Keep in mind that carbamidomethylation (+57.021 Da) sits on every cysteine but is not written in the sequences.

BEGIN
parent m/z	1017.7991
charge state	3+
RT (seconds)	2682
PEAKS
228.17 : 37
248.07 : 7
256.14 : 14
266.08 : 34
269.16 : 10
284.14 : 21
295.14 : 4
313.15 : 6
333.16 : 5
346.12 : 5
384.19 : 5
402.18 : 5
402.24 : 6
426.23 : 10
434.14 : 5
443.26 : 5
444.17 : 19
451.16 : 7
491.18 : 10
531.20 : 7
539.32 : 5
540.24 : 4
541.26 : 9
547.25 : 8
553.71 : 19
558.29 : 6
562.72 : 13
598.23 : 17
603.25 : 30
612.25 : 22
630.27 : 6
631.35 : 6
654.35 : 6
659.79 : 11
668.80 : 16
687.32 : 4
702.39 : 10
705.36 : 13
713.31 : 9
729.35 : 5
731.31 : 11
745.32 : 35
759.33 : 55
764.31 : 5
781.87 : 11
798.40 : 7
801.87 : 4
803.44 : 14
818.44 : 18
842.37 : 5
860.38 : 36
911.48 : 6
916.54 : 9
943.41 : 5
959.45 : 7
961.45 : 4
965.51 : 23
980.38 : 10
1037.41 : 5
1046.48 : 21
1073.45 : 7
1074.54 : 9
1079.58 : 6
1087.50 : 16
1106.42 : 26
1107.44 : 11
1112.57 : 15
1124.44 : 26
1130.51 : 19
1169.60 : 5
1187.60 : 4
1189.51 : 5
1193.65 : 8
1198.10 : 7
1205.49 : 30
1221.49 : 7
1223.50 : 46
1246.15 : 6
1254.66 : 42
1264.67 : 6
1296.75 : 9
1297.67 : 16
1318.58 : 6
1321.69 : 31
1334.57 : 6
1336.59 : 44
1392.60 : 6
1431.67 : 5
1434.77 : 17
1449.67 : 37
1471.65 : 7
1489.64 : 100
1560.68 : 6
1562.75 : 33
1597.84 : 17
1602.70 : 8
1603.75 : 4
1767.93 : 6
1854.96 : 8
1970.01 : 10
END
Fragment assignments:
y2 +LH 269.16
y3 +D 384.19
y4 +Y 547.25
y6 +PD 759.33
y7 +T 860.38
y8 +V 959.45
y9 +S 1046.48
y11 +WC 1392.60
y12 +P 1489.64
y12^2 745.32
y13^2 +I 801.87
b3 +TYH 402.18
b6 +TCT 764.31
b8 +TD 980.38
b9 +G 1037.41
b10 +S 1124.44
b10^2 562.72
b11 +V 1223.50
b11^2 612.25
b12 +L 1336.59
b12^2 668.80
b13 +L 1449.67
b14 +I 1562.75
b14^2 781.87
y7-H2O 842.37
y12-H2O 1471.65
b10-H2O 1106.42
b10-H2O^2 553.71
b11-H2O 1205.49
b11-H2O^2 603.25
b12-H2O 1318.58
b12-H2O^2 659.79
b13-H2O 1431.67
b19-H2O^2 1087.50
internal-CS 248.07
internal-PW-CO 256.14
internal-PW 284.14
internal-PWC 444.17
internal-PDYD 491.18
internal-PWCS 531.20
internal-PWCSV 630.27
Possible peptides: {"TYHTCTTDGSVLLIPWCSVTPDYDLH": 0.99}
Precursor error: -1.2 ppm
Intensity explained: 57%
Bonds covered: 17 of 25
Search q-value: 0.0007
Observed mass: 3050.375 Da
Order taken from the database: T1-H3, T4-T6, T7-D8, W16-C17, P21-D22, L25-H26

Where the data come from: Biological source: Equus caballus. Paired proteomic comparison of seminal plasma and spermatozoa fractions obtained from the same ejaculates of adult stallions. The aim is to compare abundance-based functional specialization between the two semen compartments. Conditions of this sample: material: seminal plasma. Digestion was done with trypsin. The measurements used Q Exactive HF as the mass spectrometer and HCD for fragmentation.